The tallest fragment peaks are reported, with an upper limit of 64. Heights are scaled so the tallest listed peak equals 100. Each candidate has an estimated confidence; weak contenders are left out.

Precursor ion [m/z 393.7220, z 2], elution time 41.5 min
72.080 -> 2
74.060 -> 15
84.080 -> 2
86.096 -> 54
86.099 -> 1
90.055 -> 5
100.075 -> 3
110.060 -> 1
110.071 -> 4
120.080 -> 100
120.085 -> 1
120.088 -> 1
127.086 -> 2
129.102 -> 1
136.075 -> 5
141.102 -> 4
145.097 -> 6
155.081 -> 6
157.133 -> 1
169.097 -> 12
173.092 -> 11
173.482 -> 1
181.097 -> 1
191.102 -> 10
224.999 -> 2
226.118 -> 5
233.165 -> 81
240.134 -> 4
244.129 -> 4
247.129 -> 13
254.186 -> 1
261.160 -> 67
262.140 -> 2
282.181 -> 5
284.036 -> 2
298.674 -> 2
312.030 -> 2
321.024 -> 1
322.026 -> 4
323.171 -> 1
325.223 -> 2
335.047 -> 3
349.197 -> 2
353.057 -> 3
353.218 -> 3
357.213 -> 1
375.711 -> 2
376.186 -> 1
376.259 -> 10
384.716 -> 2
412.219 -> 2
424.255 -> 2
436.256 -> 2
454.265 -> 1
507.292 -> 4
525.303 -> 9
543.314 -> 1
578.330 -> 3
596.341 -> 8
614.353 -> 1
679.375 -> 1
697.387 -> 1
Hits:
#1 ATAPAIATA | secure
Mods: none
Monoisotopic mass: 785.4283 Da
Mass error: +1.4 ppm
Backbone bonds with an ion: 6 of 8
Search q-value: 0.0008
From protein: Protein Daple (CCDC88C, Q9P219)
Taxon: Homo sapiens
Measured neutral mass: 785.429 Da
Fragment assignments: y1 (90.06), y2 (191.10), y3 (262.14), y6 (543.31), y7 (614.35), b2 (173.09), b3 (244.13), b5 (412.22), b6 (525.30), b7 (596.34), b8 (697.39), y4-H2O (357.21), b2-H2O (155.08), b3-H2O (226.12), b4-H2O (323.17), b6-H2O (507.29), b7-H2O (578.33), b8-H2O (679.38), a2 (145.10), precursor-H2O++ (384.72), int APA (240.13), int PAI (282.18), int APAI (353.22), int PAIAT (454.27), imm T (74.06), imm L/I (86.10)

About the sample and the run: Source organism: Homo sapiens. Sample conditions: run type: fraction series; strain: SK-N-MC expressing HLA-A*02:01; material: cells; health: Ewing sarcoma; treatment: interferon gamma; dose: 100 IU/mL; time: 24 h; extract: HLA class I peptides (bb7.2 immunoprecipitation); fraction: 10. These peptides were analyzed without prior protease digestion. These are HCD spectra acquired on Orbitrap Fusion.